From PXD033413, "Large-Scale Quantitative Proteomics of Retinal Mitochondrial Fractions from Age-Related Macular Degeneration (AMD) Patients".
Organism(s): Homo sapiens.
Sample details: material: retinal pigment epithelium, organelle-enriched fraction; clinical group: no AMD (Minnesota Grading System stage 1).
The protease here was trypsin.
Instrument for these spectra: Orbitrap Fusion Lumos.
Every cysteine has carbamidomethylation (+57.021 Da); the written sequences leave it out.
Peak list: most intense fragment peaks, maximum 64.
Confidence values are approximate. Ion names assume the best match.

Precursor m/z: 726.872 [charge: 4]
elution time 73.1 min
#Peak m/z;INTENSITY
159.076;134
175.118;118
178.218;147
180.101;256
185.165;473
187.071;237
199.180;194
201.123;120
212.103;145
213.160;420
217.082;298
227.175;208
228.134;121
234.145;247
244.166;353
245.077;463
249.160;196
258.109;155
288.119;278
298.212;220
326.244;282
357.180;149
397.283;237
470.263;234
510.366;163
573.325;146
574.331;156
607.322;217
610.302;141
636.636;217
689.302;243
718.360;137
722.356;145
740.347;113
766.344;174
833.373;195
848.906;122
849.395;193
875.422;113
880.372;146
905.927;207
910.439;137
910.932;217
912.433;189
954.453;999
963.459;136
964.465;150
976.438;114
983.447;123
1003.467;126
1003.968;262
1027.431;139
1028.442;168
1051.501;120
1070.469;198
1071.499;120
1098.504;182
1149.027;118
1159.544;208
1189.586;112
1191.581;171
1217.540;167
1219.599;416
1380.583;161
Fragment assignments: y2 +PK 244.166 | y4 +PE 470.263 | y5 +H 607.322 | y6 +D 722.356 | y9 +TLD 1051.501 | y11 +PA 1219.599 | y11++ 610.302 | y15++ 848.906 | y17++ +GG 905.927 | y18++ +P 954.453 | y18+++ 636.636 | b2 +VI 213.160 | b3 +L 326.244 | b5 +LA 510.366 | a2 185.165 | PGG internal 212.103 | TGE internal 288.119 | LLA internal 298.212 | LLAV internal 397.283
Top hit: VILLAVTGETPGGPNEHPATLDDHPEPK - 0.90
Chemical formula: C128H202N34O43
Theoretical neutral mass: 2903.4665 Da
Bond coverage: 12 of 27
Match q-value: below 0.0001
Species: Homo sapiens
Precursor neutral mass: 2903.459 Da